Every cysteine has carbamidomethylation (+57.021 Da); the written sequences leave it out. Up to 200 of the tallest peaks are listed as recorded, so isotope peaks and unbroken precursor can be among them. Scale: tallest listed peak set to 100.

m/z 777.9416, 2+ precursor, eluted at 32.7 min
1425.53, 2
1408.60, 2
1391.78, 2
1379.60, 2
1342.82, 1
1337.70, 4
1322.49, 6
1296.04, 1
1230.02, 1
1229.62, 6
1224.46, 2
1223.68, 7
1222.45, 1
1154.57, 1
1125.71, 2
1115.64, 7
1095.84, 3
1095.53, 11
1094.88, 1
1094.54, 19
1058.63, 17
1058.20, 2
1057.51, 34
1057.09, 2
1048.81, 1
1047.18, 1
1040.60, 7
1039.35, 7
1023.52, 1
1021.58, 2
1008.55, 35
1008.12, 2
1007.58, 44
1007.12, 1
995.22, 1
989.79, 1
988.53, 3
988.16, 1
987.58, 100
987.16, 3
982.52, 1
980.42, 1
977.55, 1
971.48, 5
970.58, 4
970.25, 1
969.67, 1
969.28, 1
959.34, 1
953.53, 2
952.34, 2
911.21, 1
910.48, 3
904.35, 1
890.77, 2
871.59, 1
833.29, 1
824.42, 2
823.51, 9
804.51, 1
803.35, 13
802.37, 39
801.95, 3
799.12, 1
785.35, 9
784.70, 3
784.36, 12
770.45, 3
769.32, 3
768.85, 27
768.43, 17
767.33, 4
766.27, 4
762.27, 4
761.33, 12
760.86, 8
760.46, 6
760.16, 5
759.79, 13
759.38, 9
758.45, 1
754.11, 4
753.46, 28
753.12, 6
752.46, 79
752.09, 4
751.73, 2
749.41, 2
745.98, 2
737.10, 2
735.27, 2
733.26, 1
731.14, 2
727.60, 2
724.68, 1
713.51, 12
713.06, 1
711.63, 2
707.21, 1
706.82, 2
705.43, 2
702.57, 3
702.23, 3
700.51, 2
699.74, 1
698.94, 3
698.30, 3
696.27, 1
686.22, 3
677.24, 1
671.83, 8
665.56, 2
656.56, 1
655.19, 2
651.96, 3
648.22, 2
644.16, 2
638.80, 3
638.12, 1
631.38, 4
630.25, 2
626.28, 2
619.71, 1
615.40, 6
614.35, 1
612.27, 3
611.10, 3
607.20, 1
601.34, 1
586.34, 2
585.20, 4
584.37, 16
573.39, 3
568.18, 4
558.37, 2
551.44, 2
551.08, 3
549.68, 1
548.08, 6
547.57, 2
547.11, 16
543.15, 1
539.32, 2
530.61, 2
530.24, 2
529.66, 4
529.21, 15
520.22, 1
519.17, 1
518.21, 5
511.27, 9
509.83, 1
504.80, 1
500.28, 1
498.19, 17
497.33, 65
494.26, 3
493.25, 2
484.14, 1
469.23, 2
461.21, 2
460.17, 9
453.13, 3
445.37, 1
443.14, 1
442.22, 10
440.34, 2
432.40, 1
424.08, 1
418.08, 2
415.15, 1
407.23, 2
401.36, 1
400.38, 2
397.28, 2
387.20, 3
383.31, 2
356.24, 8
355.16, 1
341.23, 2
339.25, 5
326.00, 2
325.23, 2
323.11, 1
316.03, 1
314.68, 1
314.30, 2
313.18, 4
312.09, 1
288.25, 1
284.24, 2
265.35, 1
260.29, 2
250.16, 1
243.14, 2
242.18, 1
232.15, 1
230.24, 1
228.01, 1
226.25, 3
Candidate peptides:
1. VIINKPSTEQQVAK | 99%
Mods: none | Formula: C68H119N19O22 | Calculated monoisotopic mass: 1553.8777 Da | Precursor error: -5.8 ppm | Intensity explained: 22% | From protein: Peptidase M24 domain-containing protein (AB1Y20_009655, A0AB34K0Z8) | Residues: 221-234 | Residues whose order the peaks leave open: V1-I2, P6-S7, Q10-V12, A13-K14
Annotation: 987.58 = y_9 | 752.46 = b_7 | 768.85 = precursor-H2O++ | 671.83 = y_12++ | 1115.64 = y_10 | 1229.62 = y_11 | 970.58 = y_9-NH3 | 1337.70 = b_12 | 702.23 = y_6 | 573.39 = y_5

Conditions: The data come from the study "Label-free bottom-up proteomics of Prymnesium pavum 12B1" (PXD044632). Derived from Prymnesium parvum. Sample details: strain: 12B1; material: lyophilized cell pellet; extract: tryptic peptides (urea/SDS lysate). The peptides result from digestion with trypsin. Fragmentation by CID; spectra measured on Orbitrap Fusion. MS2 resolution: low (0.5 m/z tolerance).